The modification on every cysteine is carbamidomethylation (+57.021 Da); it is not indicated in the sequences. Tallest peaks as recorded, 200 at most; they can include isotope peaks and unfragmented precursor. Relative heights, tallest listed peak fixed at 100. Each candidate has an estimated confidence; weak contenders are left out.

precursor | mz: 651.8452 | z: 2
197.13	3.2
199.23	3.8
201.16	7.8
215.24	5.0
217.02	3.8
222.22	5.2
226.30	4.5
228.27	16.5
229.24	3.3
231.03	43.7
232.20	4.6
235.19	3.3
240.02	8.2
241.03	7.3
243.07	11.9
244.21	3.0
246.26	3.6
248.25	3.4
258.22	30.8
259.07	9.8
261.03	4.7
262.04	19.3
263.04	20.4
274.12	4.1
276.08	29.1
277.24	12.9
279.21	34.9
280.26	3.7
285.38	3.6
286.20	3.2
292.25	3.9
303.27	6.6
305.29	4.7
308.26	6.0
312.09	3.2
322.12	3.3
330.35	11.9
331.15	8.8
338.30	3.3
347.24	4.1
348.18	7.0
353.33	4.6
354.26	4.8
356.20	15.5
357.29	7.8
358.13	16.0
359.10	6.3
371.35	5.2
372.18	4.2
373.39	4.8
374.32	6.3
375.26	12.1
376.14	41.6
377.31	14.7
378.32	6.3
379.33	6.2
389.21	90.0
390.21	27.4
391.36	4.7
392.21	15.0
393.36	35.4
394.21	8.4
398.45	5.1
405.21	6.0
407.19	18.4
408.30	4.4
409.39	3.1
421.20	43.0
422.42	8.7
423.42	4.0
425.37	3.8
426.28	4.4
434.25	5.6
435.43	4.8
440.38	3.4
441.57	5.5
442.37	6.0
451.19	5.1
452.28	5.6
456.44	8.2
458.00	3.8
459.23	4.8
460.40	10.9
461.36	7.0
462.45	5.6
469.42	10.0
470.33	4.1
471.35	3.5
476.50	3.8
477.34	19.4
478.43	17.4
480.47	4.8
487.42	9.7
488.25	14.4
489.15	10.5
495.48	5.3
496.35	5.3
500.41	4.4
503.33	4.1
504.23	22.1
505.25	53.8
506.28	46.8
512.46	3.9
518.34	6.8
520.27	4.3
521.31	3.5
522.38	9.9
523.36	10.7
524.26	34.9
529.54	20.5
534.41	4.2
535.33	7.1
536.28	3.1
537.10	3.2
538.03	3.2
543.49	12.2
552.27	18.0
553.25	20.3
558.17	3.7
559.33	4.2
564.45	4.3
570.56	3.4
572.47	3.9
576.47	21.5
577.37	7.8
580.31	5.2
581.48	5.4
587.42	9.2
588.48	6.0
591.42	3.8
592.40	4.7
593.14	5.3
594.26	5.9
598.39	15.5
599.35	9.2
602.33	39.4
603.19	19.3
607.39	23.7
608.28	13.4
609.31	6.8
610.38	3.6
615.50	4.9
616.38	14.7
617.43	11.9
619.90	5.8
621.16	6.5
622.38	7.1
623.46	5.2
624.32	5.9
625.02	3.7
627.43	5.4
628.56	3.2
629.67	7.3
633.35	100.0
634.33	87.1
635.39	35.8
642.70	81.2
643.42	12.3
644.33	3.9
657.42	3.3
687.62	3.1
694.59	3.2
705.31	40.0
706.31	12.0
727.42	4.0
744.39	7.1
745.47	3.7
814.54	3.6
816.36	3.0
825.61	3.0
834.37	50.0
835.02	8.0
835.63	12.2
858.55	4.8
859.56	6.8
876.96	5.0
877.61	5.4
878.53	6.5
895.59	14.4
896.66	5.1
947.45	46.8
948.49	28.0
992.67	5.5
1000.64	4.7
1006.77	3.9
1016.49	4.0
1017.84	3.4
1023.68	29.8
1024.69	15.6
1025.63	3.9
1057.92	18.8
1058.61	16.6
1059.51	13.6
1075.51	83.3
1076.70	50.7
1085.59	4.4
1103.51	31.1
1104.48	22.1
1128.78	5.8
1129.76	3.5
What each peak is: [(303.27, "y2"), (576.47, "y4"), (705.31, "y5"), (834.37, "y6"), (947.45, "y7"), (1075.51, "y8"), (602.33, "y9++"), (228.27, "b2"), (356.20, "b3"), (469.42, "b4"), (598.39, "b5"), (727.42, "b6"), (338.30, "b3-H2O"), (452.28, "b4-NH3"), (580.31, "b5-H2O"), (642.70, "precursor-H2O++"), (470.33, "b4 13C"), (577.37, "y4 13C"), (706.31, "y5 13C"), (948.49, "y7 13C"), (1076.70, "y8 13C")]
Ranked matches:
1. VKQLEESWQR: very high, 99%
Chemical formula: C57H91N17O18
Theoretical neutral mass: 1301.6728 Da
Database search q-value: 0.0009
Protein: Isocitrate lyase (HNR31_001611, A0A7W0BYS1)
Taxon: Thermaerobacillus caldiproteolyticus
Precursor neutral mass: 1301.676 Da

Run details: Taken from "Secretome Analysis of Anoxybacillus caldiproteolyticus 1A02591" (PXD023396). Organism: Thermaerobacillus caldiproteolyticus. Culture supernatant after 12 h at 55°C in casein medium; proteins precipitated with TCA/acetone, denatured in guanidine-HCl, reduced, alkylated, trypsin digested, ZipTip C18 desalted; LC-MS/MS on LTQ Orbitrap Elite. Conditions of this sample: strain: 1A02591; material: culture supernatant (secretome); medium: casein medium (0.3% casein, 0.2% yeast extract, artificial seawater, pH 7.5); time: 12 h growth at 55°C; extract: TCA/acetone precipitated proteins, trypsin digest; genome: JAEILW000000000. The digest was prepared with trypsin. The spectra come from LTQ Orbitrap Elite, and fragmentation was by CID. Fragment m/z values are accurate only to about 0.5.